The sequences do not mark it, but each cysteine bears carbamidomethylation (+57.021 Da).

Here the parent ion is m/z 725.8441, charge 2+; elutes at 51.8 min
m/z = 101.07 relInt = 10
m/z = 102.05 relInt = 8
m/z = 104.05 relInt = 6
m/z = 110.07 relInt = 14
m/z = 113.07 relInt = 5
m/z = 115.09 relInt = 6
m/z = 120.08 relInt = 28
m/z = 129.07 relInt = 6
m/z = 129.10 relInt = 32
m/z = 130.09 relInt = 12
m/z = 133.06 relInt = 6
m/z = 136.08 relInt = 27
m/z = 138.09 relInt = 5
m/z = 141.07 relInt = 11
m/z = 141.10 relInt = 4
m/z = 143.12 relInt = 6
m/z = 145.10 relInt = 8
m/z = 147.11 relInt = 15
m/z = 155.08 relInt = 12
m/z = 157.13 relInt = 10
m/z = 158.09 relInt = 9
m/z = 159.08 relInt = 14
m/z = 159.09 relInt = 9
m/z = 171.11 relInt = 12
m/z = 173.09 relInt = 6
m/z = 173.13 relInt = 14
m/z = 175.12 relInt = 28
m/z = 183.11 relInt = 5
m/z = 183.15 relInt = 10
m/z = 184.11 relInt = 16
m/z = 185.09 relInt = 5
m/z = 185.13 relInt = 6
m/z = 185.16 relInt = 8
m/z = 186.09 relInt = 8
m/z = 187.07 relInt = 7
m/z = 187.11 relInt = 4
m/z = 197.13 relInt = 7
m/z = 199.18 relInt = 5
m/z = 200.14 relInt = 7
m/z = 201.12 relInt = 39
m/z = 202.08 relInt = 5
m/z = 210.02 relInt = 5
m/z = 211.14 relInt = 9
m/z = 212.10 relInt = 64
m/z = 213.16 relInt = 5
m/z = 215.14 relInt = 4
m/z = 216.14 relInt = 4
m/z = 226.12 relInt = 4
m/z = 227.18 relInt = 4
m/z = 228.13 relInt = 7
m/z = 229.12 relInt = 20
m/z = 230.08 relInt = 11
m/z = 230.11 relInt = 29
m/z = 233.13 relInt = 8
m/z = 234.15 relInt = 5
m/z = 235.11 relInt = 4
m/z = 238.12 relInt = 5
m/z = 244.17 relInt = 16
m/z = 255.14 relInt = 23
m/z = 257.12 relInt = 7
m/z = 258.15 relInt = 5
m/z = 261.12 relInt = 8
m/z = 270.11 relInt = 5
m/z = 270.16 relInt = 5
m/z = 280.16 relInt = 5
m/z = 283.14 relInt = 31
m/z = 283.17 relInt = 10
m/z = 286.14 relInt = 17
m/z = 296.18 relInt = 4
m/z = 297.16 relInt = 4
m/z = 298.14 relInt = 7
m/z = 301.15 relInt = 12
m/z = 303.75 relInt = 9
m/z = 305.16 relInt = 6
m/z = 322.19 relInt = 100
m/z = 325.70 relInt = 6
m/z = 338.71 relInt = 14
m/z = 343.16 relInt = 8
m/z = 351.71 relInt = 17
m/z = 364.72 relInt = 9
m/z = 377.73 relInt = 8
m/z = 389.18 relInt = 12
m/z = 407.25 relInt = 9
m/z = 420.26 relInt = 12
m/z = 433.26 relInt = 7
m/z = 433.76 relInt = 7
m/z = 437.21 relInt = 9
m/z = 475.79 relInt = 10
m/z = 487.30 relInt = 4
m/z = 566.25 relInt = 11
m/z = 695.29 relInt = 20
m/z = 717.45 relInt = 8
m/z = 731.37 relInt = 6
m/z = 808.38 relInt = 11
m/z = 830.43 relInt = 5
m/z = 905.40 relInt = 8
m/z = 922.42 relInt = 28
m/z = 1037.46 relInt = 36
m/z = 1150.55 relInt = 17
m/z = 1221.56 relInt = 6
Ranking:
- AGTAIDNIEEDFR - 0.99
Modifications: none; Calculated mass: 1449.6736 Da; Precursor mass error: +0.0 ppm; Explained intensity: 40%; Bond coverage: 11 of 12; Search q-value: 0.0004; Protein: Alpha-actinin, sarcomeric (Actn, P18091); Precursor neutral mass: 1449.674 Da; Order not shown by the fragments: A1-G2
Explained peaks: 322.19 = y2 | 212.10 = b3-H2O | 1037.46 = y8 | 283.14 = b4-H2O | 230.11 = b3 | 175.12 = y1 | 922.42 = y7 | 120.08 = imm F | 695.29 = y5 | 1150.55 = y9 | 301.15 = b4 | 566.25 = y4 | 808.38 = y6 | 101.07 = a2 | 158.09 = y1-NH3 | 437.21 = y3 | 102.05 = imm E | 343.16 = int IDN | 905.40 = y7-NH3 | 1221.56 = y10 | 129.07 = b2 | 305.16 = y2-NH3

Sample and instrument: The sample under study is from Drosophila melanogaster. Experimental condition: extract: affinity pull-down. Peptides were produced with trypsin as the protease. Peptides were fragmented with HCD and the spectra were recorded on Q Exactive.